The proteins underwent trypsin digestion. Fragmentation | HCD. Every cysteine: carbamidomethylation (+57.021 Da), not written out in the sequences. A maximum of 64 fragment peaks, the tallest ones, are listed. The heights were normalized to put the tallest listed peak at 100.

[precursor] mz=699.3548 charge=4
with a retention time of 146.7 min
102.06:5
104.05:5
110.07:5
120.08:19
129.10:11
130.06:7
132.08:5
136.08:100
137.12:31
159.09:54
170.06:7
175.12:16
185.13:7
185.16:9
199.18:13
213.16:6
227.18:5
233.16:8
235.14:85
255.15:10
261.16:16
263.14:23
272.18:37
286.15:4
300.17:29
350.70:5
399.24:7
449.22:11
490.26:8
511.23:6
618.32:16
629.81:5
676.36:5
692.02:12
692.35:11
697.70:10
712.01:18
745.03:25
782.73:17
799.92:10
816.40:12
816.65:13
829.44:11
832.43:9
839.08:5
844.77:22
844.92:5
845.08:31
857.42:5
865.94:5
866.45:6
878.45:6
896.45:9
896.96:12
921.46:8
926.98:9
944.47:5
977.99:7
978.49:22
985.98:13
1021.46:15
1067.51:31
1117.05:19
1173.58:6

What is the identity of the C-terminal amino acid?
It is arginine (R).

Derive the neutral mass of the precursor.
2793.390 Da, the result of (m/z minus 1.00728) times 4.

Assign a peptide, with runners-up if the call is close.
YVWLVYEQDRPLKCDEPILSN[Deamidated]R
Reliability: near certain, 99%

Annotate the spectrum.
102.06 -> Imm-E; 136.08 -> Imm-Y; 159.09 -> Imm-W; 175.12 -> y1; 185.16 -> internal LV-CO; 199.18 -> internal IL-CO; 213.16 -> internal LV; 227.18 -> internal IL; 235.14 -> a2; 263.14 -> b2; 272.18 -> internal WL-CO; 286.15 -> internal VW; 300.17 -> internal WL; 350.70 -> y6²⁺; 399.24 -> internal VWL; 449.22 -> b3; 490.26 -> y4; 712.01 -> y17³⁺; 745.03 -> y18³⁺; 782.73 -> y19³⁺; 799.92 -> y13²⁺; 829.44 -> y7; 921.46 -> y15²⁺; 944.47 -> y8; 985.98 -> y16²⁺; 1067.51 -> y17²⁺; 1117.05 -> y18²⁺; 1173.58 -> y19²⁺

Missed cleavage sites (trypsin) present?
Yes, 1: after K13.

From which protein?
Phosphatidylethanolamine-binding protein 1 (PEBP1, P30086), residues 120 to 141.

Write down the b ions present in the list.
b2 and b3.